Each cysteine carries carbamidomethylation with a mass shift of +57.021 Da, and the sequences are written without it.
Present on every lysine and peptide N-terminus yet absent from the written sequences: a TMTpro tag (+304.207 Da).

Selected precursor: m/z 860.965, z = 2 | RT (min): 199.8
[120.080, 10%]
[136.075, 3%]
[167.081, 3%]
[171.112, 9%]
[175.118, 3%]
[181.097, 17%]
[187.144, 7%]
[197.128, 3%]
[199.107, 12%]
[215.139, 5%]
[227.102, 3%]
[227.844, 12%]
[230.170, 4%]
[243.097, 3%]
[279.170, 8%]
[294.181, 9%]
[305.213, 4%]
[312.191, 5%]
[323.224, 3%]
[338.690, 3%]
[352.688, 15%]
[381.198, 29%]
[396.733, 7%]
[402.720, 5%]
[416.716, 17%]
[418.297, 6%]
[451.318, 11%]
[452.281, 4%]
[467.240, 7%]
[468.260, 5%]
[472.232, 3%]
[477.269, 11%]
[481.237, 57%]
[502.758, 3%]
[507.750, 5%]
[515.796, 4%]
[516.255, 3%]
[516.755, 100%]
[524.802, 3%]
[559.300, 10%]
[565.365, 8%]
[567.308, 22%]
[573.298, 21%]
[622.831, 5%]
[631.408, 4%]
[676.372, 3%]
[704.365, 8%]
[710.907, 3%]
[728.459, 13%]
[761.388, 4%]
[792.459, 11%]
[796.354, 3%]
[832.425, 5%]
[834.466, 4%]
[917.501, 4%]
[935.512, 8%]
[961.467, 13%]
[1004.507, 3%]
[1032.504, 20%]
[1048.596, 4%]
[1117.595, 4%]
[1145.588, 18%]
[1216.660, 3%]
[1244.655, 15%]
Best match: FDHGAEAIVPTLF (99%)
PTMs: only the fixed ones
Share of listed intensity explained: 65%
Protein match: CLIP-associating protein 2 (CLASP2, O75122)
Protein positions: 171-183
Observed mass: 1719.915 Da
Residues the ladder does not order: P10-T11, L12-F13
Ions assigned: 120.080: Imm-F; 171.112: int(PT-28); 181.097: int(PT-18); 187.144: int(TL-28); 197.128: int(VP); 199.107: int(PT); 215.139: int(TL); 279.170: y2; 294.181: int(PTL-18); 305.213: intact tag; 312.191: int(PTL); 452.281: b1; 472.232: b6-18^2; 477.269: y4; 481.237: b6^2; 507.750: b7-18^2; 516.755: b7^2; 567.308: b2; 573.298: b8^2; 622.831: b9^2; 676.372: a3; 704.365: b3; 761.388: b4; 832.425: b5; 961.467: b6; 1004.507: a7; 1032.504: b7; 1117.595: a8; 1145.588: b8; 1216.660: a9; 1244.655: b9

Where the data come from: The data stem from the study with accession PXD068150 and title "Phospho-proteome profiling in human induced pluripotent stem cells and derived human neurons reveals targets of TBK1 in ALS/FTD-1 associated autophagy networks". Organism: Homo sapiens. The sample: method: TMTpro 18-plex, Orbitrap HCD MS2. Cleaved with trypsin. Tandem mass spectra were obtained by HCD.